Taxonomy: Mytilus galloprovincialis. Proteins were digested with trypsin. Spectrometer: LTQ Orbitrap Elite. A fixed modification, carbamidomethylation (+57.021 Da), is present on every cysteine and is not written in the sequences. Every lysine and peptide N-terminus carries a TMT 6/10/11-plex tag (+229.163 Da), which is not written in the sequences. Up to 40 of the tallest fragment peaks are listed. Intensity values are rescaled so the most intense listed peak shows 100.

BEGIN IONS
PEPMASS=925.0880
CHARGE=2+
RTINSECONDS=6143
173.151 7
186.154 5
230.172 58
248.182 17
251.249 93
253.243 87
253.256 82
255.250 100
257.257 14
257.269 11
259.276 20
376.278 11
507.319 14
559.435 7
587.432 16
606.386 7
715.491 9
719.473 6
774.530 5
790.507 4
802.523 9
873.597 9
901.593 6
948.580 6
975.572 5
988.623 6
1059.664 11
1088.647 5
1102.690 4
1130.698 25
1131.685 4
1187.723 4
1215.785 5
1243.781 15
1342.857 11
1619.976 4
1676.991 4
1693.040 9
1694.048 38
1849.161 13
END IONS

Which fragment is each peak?
230.172 intact tag, 376.278 y1, 507.319 y2, 559.435 a1, 587.432 b1, 606.386 y3, 715.491 b2, 719.473 y4, 774.530 a3, 790.507 y5, 802.523 b3, 873.597 a4, 901.593 b4, 948.580 y7, 988.623 b5, 1059.664 b6, 1130.698 b7, 1215.785 a8, 1243.781 b8, 1342.857 b9, 1849.161 precursor

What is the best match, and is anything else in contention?
KQSVSAALVMK
Conf.: 99%